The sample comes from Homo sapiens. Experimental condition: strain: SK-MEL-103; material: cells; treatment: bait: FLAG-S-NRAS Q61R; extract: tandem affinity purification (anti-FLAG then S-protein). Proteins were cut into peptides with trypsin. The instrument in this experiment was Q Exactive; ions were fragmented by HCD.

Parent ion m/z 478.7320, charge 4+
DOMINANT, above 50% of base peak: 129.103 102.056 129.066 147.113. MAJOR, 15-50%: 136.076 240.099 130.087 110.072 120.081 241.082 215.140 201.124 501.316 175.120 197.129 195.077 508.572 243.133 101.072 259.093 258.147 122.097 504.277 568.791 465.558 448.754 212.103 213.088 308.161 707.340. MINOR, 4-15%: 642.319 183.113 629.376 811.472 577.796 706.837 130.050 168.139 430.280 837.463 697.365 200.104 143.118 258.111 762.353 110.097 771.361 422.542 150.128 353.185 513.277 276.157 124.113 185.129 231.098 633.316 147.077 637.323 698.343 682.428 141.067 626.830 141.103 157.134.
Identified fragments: 101.072 (imm Q), 102.056 (a1), 110.072 (imm H), 129.103 (y1-H2O), 130.087 (y1-NH3), 147.113 (y1), 240.099 (b2-H2O), 241.082 (b2-NH3), 258.111 (b2), 258.147 (y2-H2O), 276.157 (y2), 353.185 (b3-H2O), 448.754 (y7++), 513.277 (y8++), 568.791 (y9-H2O++), 577.796 (y9++), 633.316 (y10-H2O++), 642.319 (y10++), 697.365 (y5), 706.837 (y11++), 707.340 (y11++ iso1), 762.353 (y12-H2O++), 771.361 (y12++)
First choice: EQLEEEEEAKH[Carbamidomethyl]NLEK
Confidence: 0.70
Competing matches: something unlisted 0.30
Precursor neutral mass: 1910.899 Da